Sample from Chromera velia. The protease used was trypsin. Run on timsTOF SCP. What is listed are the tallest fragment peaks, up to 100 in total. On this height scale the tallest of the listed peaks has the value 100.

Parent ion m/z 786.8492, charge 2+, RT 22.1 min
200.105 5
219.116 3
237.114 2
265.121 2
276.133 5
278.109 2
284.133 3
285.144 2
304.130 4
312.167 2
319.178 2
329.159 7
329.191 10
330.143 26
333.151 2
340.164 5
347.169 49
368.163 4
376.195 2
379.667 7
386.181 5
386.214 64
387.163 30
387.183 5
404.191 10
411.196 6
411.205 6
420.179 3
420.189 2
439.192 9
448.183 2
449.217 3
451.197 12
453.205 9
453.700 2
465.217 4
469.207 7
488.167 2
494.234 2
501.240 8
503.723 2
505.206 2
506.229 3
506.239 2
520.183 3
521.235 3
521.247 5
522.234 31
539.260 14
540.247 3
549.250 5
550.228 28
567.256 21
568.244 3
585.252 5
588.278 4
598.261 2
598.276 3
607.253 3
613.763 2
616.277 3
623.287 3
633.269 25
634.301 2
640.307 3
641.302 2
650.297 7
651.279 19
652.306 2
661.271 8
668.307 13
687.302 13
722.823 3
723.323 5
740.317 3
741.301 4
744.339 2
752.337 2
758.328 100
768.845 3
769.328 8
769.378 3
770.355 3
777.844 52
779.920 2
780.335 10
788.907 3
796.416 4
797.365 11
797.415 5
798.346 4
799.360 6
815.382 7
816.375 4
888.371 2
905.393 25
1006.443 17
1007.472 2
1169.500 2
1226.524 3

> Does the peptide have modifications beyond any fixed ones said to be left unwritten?
The answer is yes: carbamidomethylation on C9.

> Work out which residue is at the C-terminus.
Arginine [R].

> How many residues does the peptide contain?
Residues: 14.

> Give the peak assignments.
y7: 758.328
y4: 386.214
parent-18^2+: 777.844
b3: 347.169
b4-17: 387.163
b5-17: 550.228
b3-17: 330.143
y8: 905.393
b5: 567.256
b6-17: 651.279
y9: 1006.443
a5: 539.260
y12^2+: 687.302
b6: 668.307
b7-18: 797.365
b4: 404.191
y3: 329.191
y8^2+: 453.205
y5: 501.240
y6: 661.271
b6-18: 650.297
b3-18: 329.159
internal-FGYT: 469.207
b7: 815.382
y7^2+: 379.667
b5-18: 549.250
y13^2+ iso1: 723.323
internal-AFG: 276.133
y10^2+: 585.252
b2: 200.105
b4-18: 386.181
internal-FGY: 368.163
y7-17: 741.301
b7-17: 798.346
a6: 640.307
y13^2+: 722.823
internal-FPC(cam)D: 520.183
y7-18: 740.317
y11: 1226.524
y11^2+: 613.763
y3-17: 312.167
a3: 319.178
y9^2+: 503.723
y10: 1169.500
a4: 376.195
y8-17: 888.371

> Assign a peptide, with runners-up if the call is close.
QAFGYTFPC(cam)DGPGR - almost certain, 99%

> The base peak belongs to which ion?
The ion observed at m/z 758.328 is y7. It represents the last 7 residues (PCDGPGR), charge 1+.